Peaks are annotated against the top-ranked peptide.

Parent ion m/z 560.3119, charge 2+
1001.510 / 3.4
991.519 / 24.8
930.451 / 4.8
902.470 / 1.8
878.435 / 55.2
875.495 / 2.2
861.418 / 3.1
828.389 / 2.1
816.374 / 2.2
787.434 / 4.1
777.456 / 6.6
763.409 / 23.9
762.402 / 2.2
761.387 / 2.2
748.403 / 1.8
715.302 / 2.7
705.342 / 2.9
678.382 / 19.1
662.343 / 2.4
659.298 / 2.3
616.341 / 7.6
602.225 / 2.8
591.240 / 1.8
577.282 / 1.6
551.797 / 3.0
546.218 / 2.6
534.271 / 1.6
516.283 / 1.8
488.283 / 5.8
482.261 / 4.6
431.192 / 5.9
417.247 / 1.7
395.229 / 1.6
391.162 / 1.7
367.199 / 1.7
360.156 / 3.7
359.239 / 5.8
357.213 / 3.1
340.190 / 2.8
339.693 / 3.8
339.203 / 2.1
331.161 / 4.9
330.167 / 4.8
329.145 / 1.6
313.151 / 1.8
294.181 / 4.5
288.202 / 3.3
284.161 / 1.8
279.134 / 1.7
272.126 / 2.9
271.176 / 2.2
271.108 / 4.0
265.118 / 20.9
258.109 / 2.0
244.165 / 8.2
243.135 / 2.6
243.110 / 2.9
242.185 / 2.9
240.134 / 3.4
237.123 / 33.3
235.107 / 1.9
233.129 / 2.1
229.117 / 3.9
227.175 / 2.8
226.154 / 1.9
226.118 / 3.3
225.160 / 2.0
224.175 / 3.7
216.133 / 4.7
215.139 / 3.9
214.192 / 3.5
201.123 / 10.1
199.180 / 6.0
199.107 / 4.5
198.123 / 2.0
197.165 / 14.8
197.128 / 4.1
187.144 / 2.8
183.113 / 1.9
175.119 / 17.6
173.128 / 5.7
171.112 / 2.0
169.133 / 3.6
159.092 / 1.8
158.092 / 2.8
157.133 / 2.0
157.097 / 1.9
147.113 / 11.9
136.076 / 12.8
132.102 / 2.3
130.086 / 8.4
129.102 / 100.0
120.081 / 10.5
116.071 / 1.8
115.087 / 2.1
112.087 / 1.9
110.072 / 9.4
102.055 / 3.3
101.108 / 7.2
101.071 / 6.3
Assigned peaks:
175.12 → y1 +R
288.20 → y2 +L
359.24 → y3 +A
488.28 → y4 +E
616.34 → y5 +Q
763.41 → y6 +F
878.44 → y7 +D
991.52 → y8 +I
242.19 → b2 +KI
357.21 → b3 +D
761.39 → b6 +FQE
158.09 → y1-NH3
271.18 → y2-NH3
224.18 → b2-H2O
225.16 → b2-NH3
339.20 → b3-H2O
340.19 → b3-NH3
101.11 → a1
214.19 → a2
551.80 → precursor-NH3++
329.15 → int QEA
391.16 → int DFQ
101.07 → immonium Q
102.06 → immonium E
112.09 → immonium R-NH3
120.08 → immonium F
Matches: {"KIDFQEALR": "99%"}
PTMs: none | Chemical formula: C50H82N14O15 | Monoisotopic mass: 1118.6084 Da | Precursor error: +0.7 ppm | Share of listed intensity explained: 32% | Bonds covered: 8 of 8 | Precursor neutral mass: 1118.609 Da | Order taken from the database: none

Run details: Origin (species): Drosophila melanogaster. The protease used was trypsin. Acquisition details: instrument Q Exactive, fragmentation HCD.